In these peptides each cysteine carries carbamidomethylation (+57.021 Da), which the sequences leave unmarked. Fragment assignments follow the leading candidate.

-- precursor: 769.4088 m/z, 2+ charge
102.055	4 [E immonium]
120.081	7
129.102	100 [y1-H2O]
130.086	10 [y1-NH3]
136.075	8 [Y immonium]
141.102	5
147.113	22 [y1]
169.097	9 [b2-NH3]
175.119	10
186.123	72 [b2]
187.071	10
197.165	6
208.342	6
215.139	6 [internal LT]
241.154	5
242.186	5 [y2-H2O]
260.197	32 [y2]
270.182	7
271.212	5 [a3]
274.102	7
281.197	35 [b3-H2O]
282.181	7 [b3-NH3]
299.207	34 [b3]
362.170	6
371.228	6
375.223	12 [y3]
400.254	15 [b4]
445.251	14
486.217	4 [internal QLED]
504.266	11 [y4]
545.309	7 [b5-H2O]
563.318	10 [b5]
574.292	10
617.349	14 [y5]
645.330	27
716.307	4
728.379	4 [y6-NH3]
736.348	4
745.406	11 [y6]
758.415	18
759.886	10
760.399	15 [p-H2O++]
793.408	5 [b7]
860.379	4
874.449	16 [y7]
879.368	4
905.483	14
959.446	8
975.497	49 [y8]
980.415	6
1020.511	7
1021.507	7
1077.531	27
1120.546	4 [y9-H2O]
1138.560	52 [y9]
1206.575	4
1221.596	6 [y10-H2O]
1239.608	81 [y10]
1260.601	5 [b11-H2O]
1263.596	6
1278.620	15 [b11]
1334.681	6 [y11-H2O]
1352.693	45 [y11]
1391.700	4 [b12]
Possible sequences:
1. GKLTYTQ[+0.9840]QLEDLK | 0.99
Modifications: deamidation on Q7; Formula: C68H112N16O24; Monoisotopic mass: 1536.8035 Da; Precursor mass error: -0.3 ppm; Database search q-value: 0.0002; Protein match: Myosin-7 (MYH7, P12883); Order taken from the database: G1-K2

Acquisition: The biological material was derived from Homo sapiens. Sample conditions: material: right atrium biopsy; clinical group: mitral valve regurgitation; fraction: 9. The proteins had been digested by trypsin. Precursors were fragmented using HCD; instrument: Q Exactive.